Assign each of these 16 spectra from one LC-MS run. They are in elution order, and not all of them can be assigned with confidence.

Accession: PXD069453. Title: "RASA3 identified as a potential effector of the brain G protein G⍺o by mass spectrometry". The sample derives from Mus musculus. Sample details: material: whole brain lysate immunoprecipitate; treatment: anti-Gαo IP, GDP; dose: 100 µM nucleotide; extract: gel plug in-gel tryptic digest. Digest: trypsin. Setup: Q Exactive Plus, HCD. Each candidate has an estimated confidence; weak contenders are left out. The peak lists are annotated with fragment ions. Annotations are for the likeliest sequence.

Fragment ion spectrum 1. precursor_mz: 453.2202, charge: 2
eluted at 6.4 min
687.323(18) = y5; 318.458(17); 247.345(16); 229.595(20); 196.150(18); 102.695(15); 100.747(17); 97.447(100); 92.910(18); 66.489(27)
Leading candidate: AFYFMAR - 0.60
Measured neutral mass: 904.426 Da

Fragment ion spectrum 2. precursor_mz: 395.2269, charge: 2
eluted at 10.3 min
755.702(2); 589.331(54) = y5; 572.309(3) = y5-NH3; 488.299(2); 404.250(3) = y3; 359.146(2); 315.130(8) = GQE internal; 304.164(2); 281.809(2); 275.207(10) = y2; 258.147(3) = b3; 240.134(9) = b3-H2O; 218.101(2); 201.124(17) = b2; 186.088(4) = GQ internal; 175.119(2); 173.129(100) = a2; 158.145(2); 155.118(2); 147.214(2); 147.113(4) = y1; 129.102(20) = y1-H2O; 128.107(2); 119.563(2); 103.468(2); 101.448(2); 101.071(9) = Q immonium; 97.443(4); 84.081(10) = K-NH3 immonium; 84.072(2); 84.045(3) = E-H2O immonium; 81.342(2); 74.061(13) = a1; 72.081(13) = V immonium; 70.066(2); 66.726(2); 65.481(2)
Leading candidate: TVGQEKK - 0.60
Measured neutral mass: 788.439 Da

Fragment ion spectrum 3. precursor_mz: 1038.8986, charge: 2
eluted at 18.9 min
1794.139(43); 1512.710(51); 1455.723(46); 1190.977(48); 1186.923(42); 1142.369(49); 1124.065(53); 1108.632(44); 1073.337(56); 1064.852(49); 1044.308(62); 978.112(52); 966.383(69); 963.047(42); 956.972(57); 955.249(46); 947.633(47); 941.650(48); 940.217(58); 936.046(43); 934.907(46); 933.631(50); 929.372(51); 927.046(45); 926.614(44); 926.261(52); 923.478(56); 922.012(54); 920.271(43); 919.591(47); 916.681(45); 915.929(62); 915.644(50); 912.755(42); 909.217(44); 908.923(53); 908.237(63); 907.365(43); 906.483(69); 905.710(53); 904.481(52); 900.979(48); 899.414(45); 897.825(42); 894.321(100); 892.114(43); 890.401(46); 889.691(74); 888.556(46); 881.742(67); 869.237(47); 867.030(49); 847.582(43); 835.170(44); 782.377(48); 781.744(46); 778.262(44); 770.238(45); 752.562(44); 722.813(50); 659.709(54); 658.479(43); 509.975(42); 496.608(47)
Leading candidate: no confident match
Measured neutral mass: 2075.783 Da

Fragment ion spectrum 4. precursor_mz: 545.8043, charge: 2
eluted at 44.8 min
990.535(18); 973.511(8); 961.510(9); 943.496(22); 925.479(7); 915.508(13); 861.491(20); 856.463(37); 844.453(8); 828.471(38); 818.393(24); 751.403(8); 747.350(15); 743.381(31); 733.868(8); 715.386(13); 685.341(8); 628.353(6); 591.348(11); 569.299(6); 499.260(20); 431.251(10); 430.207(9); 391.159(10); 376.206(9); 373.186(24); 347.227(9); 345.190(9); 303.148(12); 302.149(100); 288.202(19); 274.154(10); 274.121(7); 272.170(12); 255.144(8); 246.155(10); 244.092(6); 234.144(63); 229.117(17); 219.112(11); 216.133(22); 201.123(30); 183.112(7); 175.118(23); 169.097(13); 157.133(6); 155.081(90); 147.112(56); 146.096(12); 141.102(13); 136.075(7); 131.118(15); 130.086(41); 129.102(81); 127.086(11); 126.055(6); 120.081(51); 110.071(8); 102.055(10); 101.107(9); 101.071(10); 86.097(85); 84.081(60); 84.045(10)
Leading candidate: not identified
Measured neutral mass: 1089.594 Da

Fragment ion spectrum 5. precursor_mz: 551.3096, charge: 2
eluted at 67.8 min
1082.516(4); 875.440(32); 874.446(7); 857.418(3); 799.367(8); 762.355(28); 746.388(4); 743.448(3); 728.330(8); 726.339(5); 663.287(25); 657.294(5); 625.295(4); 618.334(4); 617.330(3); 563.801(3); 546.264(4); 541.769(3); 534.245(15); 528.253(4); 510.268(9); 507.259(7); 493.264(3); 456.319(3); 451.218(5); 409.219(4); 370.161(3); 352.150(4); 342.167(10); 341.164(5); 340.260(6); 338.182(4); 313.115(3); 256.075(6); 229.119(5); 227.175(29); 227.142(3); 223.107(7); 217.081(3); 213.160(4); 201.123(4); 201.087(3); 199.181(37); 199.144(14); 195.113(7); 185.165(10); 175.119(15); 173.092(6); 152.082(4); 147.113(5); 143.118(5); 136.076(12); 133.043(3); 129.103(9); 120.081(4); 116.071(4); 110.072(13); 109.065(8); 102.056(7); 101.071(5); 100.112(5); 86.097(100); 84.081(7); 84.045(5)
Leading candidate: no peptide assigned
Measured neutral mass: 1100.605 Da

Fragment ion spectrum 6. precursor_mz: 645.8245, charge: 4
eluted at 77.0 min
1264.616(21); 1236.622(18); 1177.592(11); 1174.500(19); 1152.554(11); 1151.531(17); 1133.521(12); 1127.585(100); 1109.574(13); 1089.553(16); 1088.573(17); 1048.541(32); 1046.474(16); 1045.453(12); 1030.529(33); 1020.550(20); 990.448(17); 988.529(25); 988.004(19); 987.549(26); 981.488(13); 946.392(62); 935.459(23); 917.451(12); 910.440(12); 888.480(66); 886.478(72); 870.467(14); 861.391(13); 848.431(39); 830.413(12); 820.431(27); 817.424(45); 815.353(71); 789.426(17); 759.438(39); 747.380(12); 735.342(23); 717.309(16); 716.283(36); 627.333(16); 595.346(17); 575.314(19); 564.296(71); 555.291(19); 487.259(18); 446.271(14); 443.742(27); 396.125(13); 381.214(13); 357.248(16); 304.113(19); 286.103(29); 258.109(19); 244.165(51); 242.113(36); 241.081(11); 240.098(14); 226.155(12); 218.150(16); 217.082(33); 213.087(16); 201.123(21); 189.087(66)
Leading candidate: unidentified
Measured neutral mass: 2579.269 Da

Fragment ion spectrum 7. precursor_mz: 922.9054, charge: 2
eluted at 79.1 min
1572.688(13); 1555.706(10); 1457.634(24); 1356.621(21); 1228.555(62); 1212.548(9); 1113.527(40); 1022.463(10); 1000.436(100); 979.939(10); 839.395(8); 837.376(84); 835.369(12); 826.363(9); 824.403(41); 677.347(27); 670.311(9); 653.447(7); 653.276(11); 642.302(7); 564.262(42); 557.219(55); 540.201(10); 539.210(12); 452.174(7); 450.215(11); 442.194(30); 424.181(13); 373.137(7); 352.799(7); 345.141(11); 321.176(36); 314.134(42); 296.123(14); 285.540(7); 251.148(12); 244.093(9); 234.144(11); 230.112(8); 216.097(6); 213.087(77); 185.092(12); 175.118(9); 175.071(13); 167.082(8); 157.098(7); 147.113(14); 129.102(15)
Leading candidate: no peptide assigned
Measured neutral mass: 1843.796 Da

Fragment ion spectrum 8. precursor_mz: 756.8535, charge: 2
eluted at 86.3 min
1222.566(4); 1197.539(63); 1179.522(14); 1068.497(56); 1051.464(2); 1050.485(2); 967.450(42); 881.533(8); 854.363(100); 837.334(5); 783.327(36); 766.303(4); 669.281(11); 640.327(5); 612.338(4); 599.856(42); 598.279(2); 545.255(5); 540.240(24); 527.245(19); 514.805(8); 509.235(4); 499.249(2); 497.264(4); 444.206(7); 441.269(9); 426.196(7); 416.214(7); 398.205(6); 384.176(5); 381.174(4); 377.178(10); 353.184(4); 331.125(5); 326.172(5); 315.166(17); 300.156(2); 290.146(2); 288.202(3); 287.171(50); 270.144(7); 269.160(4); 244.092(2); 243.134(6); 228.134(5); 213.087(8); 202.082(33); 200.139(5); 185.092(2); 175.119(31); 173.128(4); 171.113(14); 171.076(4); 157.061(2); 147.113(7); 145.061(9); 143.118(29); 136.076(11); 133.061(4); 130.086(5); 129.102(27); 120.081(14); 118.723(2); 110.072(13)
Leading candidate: no reliable match
Measured neutral mass: 1511.692 Da

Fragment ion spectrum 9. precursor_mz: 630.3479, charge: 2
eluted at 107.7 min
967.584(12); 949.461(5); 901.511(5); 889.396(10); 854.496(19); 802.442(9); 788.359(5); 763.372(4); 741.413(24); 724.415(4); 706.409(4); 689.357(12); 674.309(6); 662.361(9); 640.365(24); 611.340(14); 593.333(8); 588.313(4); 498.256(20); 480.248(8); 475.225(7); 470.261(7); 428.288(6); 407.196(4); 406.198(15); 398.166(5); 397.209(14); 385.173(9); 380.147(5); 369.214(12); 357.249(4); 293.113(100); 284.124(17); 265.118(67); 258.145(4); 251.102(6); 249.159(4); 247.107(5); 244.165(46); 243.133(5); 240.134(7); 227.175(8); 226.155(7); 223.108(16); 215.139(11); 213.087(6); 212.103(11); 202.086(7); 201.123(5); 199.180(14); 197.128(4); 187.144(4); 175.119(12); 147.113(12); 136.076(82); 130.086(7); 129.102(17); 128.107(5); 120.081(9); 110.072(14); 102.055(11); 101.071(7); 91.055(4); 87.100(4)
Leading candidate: none found
Measured neutral mass: 1258.681 Da

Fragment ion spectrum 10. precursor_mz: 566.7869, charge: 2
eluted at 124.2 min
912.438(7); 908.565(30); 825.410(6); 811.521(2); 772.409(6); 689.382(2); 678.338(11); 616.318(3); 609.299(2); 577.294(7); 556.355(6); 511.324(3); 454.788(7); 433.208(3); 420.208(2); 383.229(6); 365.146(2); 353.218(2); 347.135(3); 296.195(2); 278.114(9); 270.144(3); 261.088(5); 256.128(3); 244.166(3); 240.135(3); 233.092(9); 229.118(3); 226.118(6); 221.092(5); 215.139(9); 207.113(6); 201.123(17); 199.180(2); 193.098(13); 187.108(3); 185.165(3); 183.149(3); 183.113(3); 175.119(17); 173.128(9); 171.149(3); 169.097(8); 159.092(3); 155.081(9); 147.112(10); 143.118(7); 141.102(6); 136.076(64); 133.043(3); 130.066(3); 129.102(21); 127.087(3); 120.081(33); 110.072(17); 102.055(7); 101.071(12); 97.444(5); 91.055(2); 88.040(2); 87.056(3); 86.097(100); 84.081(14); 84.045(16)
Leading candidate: no confident match
Measured neutral mass: 1131.559 Da

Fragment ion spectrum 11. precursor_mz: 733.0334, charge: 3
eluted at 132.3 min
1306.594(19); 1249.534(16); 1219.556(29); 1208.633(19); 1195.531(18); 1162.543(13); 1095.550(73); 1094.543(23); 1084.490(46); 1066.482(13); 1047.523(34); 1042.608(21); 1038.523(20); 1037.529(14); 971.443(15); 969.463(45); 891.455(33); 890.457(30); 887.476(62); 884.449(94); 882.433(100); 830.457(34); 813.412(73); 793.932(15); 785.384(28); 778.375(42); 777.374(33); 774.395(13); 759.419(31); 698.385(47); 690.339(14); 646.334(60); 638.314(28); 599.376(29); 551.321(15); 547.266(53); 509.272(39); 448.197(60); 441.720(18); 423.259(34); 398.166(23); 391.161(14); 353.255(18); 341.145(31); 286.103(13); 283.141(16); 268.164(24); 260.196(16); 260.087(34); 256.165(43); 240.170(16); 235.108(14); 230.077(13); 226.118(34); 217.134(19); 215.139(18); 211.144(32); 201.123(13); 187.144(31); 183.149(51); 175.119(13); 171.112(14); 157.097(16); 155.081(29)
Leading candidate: none found
Measured neutral mass: 2196.078 Da

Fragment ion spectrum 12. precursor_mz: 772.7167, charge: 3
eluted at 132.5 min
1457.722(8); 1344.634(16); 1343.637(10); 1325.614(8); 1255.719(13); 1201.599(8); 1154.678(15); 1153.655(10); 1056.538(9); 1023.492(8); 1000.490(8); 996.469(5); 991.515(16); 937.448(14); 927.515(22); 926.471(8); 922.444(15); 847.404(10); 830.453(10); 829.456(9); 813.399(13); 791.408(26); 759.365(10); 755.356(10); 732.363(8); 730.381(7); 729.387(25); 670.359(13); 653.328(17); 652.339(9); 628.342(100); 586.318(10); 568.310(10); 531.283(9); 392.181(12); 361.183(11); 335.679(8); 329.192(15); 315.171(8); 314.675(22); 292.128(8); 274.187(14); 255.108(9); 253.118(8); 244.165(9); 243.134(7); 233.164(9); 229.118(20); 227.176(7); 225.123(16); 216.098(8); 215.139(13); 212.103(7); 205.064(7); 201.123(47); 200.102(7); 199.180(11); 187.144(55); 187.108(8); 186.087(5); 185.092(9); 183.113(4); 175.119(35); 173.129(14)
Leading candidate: none found
Measured neutral mass: 2315.128 Da

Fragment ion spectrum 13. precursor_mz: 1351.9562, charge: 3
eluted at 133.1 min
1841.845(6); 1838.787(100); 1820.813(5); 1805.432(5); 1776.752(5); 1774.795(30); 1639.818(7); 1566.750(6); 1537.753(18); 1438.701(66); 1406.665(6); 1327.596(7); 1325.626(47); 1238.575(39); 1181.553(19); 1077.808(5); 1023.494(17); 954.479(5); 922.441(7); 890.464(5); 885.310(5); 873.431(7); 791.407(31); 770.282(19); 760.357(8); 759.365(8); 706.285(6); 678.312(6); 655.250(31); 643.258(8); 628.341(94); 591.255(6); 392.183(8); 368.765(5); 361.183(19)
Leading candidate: none found
Measured neutral mass: 4052.847 Da

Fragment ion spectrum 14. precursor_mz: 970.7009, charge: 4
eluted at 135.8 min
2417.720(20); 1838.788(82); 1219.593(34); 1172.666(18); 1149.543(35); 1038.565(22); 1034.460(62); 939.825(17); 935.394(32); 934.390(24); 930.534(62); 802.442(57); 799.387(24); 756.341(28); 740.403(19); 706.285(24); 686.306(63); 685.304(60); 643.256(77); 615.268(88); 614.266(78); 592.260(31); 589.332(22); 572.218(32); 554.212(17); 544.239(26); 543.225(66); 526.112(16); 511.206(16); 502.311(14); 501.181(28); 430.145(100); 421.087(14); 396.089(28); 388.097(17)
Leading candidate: none found
Measured neutral mass: 3878.774 Da

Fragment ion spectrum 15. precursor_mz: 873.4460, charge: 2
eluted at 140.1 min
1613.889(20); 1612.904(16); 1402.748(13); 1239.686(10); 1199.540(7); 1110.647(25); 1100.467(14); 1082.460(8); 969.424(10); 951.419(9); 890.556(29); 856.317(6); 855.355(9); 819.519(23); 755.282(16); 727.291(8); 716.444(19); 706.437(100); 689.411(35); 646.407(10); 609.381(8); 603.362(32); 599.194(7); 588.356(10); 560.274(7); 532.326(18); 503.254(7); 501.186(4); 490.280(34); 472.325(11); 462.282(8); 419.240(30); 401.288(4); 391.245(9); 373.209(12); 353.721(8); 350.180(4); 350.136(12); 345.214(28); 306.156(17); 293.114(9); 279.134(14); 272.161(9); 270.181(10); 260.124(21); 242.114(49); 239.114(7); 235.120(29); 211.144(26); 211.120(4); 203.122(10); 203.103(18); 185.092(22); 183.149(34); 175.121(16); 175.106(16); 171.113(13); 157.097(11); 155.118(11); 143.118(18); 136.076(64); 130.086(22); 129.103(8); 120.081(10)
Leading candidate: unidentified
Measured neutral mass: 1744.877 Da

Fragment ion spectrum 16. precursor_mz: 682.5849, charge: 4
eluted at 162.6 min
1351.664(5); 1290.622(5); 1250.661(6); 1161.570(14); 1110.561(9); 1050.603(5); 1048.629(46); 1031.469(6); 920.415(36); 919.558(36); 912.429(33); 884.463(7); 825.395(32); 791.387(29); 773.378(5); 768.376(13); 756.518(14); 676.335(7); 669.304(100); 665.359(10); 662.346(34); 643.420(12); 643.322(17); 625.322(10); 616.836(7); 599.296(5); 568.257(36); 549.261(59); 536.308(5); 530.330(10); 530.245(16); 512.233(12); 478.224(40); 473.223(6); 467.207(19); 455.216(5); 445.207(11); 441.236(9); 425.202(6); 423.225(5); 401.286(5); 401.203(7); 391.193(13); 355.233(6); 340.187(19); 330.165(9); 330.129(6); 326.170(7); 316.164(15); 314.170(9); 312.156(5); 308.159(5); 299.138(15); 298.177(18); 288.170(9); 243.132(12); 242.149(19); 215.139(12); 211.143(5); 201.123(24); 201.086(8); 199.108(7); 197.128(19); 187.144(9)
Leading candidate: no confident match
Measured neutral mass: 2726.310 Da
Some peaks fit a peptide that may have been co-isolated: SLEAEILQLQEELASSER [z=3] - 201.123 (b2), 330.165 (b3), 391.193 (y3), 401.203 (b4), 478.224 (y4), 530.245 (b5), 549.261 (y5), 662.346 (y6), 791.387 (y7), 1161.570 (y10)